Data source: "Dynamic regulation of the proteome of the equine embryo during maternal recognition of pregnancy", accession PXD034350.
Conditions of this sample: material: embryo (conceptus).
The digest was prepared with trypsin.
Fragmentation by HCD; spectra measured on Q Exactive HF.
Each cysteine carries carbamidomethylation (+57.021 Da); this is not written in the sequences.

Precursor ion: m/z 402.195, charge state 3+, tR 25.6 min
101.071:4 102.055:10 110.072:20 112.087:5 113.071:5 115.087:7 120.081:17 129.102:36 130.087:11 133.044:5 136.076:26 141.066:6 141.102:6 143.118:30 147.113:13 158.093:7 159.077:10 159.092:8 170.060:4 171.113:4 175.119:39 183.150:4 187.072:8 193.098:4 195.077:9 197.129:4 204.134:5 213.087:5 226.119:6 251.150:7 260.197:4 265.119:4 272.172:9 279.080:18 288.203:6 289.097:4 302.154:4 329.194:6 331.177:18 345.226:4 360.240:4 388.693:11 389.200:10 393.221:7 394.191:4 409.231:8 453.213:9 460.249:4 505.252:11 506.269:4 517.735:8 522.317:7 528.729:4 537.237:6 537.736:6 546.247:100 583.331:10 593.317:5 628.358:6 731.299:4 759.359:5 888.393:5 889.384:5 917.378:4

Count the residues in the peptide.
It has 10 residues.

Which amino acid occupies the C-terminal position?
R = arginine.

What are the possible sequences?
IGEEDRGSWR
Reliability: 99%

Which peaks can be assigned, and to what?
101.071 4 n/a
102.055 10 imm E
110.072 20 n/a
112.087 5 imm R-NH3
113.071 5 n/a
115.087 7 n/a
120.081 17 n/a
129.102 36 n/a
130.087 11 n/a
133.044 5 n/a
136.076 26 n/a
141.066 6 n/a
141.102 6 n/a
143.118 30 a2
147.113 13 n/a
158.093 7 y1-NH3
159.077 10 internal GE-CO
159.092 8 imm W
170.060 4 n/a
171.113 4 b2
175.119 39 y1
183.150 4 n/a
187.072 8 internal GE
193.098 4 n/a
195.077 9 n/a
197.129 4 n/a
204.134 5 n/a
213.087 5 n/a
226.119 6 n/a
251.150 7 n/a
260.197 4 n/a
265.119 4 n/a
272.172 9 n/a
279.080 18 n/a
288.203 6 n/a
289.097 4 n/a
302.154 4 n/a
329.194 6 n/a
331.177 18 y5²⁺
345.226 4 n/a
360.240 4 n/a
388.693 11 y6²⁺
389.200 10 n/a
393.221 7 n/a
394.191 4 n/a
409.231 8 n/a
453.213 9 y7²⁺
460.249 4 n/a
505.252 11 y4
506.269 4 n/a
517.735 8 y8²⁺
522.317 7 n/a
528.729 4 n/a
537.237 6 y9-H2O²⁺
537.736 6 y9-NH3²⁺
546.247 100 y9²⁺
583.331 10 n/a
593.317 5 n/a
628.358 6 n/a
731.299 4 n/a
759.359 5 y6-NH3
888.393 5 y7-NH3
889.384 5 n/a
917.378 4 n/a

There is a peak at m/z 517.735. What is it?
The peak at m/z 517.735 belongs to y8²⁺, i.e. the last 8 residues (EEDRGSWR), charge 2+.